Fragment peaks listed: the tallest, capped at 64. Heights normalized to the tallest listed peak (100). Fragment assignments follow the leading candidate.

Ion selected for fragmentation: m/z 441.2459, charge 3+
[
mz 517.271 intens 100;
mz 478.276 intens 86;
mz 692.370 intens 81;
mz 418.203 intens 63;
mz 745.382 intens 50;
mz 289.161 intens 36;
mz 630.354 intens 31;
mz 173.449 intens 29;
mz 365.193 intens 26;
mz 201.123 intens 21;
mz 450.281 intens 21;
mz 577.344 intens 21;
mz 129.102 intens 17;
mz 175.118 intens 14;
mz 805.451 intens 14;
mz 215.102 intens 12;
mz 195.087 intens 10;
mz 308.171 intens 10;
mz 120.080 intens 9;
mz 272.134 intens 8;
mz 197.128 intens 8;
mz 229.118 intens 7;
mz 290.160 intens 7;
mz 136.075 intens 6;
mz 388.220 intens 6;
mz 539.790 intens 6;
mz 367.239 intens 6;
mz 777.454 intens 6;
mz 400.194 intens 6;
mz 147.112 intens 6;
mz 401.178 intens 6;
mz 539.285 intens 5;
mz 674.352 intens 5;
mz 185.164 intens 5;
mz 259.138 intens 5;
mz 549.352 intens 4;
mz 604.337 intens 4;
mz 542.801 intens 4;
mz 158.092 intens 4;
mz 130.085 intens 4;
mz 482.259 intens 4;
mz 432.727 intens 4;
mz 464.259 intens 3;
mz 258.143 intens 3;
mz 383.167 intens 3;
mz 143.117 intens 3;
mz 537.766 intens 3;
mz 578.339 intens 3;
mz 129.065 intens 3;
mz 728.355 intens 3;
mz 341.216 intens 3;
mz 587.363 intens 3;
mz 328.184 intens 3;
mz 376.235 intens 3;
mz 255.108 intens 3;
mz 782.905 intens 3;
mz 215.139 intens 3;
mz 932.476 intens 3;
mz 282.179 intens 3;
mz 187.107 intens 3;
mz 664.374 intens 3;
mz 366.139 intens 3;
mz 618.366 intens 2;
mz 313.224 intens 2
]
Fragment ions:
175.12 y1 +R
289.16 y2 +N
418.20 y3 +E
517.27 y4 +V
259.14 y4²⁺
630.35 y5 +I
745.38 y6 +D
195.09 b2 +HG
308.17 b3 +I
365.19 b4 +G
478.28 b5 +I
577.34 b6 +V
692.37 b7 +D
805.45 b8 +I
158.09 y1-NH3
272.13 y2-NH3
400.19 y3-H2O
401.18 y3-NH3
728.36 y6-NH3
290.16 b3-H2O
450.28 a5
549.35 a6
664.37 a7
777.45 a8
187.11 internal VD-CO
201.12 internal DI-CO
215.10 internal VD
229.12 internal DI
328.18 internal IVD
341.22 internal GIGI
Top candidate: HGIGIVDIVENR
Reliability: 99%
Modified residues: none
Chemical formula: C57H96N18O18
Precursor error: +0.7 ppm
Explained intensity: 79%

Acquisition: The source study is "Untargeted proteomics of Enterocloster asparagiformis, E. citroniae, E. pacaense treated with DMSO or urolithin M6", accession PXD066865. Proteolysis: trypsin. MS used: Orbitrap Fusion.